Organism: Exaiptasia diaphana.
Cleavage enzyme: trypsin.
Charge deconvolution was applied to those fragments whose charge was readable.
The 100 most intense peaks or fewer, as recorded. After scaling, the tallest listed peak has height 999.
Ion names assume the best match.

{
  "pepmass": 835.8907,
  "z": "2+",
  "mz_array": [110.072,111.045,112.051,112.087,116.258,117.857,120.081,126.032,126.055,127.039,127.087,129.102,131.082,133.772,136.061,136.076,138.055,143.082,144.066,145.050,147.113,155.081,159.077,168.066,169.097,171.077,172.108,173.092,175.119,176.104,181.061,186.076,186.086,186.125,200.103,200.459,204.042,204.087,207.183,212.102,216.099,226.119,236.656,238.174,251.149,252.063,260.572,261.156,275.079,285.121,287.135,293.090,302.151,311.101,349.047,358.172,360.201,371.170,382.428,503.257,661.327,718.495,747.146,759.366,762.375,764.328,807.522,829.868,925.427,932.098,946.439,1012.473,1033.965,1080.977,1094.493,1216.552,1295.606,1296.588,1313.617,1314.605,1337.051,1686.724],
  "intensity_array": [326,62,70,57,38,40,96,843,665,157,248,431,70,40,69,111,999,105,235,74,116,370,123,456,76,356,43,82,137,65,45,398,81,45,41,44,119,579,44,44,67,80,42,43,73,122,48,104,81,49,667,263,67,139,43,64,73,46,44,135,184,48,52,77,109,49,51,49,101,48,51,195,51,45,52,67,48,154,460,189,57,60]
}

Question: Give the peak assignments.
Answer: [(147.11, "y1"), (261.16, "y2"), (503.26, "y4"), (661.33, "y6"), (762.38, "y7"), (1012.47, "y9"), (1216.55, "y11"), (1313.62, "y12"), (159.08, "b2"), (287.14, "b3"), (358.17, "b4"), (129.10, "y1-18"), (1295.61, "y12-18"), (1296.59, "y12-17"), (131.08, "a2"), (226.12, "int. APG"), (302.15, "int. PGF"), (120.08, "immonium F"), (136.08, "immonium Y")]

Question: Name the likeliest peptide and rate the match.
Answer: TGQAPGFSYTSANQNK (secure, 99%)